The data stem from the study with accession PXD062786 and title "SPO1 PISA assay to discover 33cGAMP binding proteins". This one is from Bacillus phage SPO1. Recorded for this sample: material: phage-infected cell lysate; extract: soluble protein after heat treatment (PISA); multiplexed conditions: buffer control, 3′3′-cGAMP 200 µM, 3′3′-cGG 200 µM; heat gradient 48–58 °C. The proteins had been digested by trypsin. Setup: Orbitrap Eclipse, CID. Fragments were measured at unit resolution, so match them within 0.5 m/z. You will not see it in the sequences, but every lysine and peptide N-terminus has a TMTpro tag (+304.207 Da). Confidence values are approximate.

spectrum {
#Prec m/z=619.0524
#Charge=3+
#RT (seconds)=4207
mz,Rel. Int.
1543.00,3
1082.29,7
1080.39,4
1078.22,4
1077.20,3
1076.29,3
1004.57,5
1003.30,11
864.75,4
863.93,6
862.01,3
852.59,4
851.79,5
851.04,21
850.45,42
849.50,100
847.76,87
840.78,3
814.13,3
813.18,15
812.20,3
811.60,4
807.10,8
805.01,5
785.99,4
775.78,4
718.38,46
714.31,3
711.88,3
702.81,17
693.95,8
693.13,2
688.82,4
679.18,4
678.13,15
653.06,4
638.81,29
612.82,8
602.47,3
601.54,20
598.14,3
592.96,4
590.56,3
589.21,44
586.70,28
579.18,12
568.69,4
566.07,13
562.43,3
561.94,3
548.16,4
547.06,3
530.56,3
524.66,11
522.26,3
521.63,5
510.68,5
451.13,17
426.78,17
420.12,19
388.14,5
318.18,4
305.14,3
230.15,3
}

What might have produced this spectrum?
DKPVEVQK
Confidence: near certain, 99%
Competing matches: n/a

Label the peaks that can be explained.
[(420.12, "b1+"), (426.78, "b2++"), (451.13, "y1+"), (524.66, "b4++"), (579.18, "y2+"), (589.21, "b5++"), (612.82, "prec-H2O+++"), (638.81, "b6++"), (678.13, "y3+"), (679.18, "y3+ isotope"), (702.81, "b7++"), (718.38, "y7++"), (807.10, "y4+"), (1003.30, "y6+")]

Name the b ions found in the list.
b1, b2, b4, b5, b6 and b7.

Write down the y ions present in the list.
y1, y2, y3, y4, y6 and y7.

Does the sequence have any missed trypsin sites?
There are none.